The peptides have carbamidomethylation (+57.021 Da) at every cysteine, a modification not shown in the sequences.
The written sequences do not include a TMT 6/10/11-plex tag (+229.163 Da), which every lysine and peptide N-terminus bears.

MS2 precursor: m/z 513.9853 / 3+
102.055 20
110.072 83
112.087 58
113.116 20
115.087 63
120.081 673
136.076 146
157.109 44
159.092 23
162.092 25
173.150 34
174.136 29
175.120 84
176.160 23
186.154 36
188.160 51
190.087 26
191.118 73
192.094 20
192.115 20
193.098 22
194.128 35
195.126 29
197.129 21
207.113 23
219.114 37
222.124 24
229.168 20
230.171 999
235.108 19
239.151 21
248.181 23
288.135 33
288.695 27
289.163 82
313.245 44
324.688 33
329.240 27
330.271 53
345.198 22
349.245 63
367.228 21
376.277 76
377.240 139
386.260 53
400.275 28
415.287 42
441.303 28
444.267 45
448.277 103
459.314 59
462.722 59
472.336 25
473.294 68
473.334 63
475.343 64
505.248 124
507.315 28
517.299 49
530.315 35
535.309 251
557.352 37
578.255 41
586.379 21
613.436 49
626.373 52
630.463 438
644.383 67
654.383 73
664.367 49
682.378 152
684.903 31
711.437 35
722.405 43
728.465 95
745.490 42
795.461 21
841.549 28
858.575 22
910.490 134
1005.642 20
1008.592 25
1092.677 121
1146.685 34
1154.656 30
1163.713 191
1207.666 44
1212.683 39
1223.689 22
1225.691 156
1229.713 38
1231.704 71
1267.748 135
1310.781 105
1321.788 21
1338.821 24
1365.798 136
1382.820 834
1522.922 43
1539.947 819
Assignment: FASFINKVR - 99%
Modifications: only the fixed ones; Precursor error: +0.1 ppm; Intensity explained: 47%; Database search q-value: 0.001
Fragment matches: 112.087 Imm-R-NH3, 120.081 Imm-F, 157.109 y1-H2O, 175.120 y1, 230.171 intact tag, 349.245 a1, 377.240 b1, 448.277 b2, 507.315 a3, 517.299 b3-H2O, 535.309 b3, 613.436 y3-H2O, 654.383 a4, 664.367 b4-H2O, 682.378 b4, 728.465 y4-NH3, 745.490 y4, 795.461 b5, 841.549 y5-NH3, 858.575 y5, 1005.642 y6, 1092.677 y7, 1146.685 y8-NH3, 1163.713 y8, 1539.947 precursor

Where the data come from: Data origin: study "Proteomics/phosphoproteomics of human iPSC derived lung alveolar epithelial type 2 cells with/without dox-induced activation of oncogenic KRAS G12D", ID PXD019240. Taxonomy: Homo sapiens. Conditions of this sample: strain: iPSC line with NKX2-1 GFP and SFTPC tdTomato reporters; material: iPSC-derived alveolar epithelial type 2 cells; genotype: doxycycline-inducible KRAS G12D in AAVS1; extract: whole proteome; tmt mix: doxycycline vs vehicle. The sample was digested using trypsin. These spectra were measured on Q Exactive HF-X. Fragment m/z values are singly charged equivalents where a charge could be assigned, and as recorded otherwise.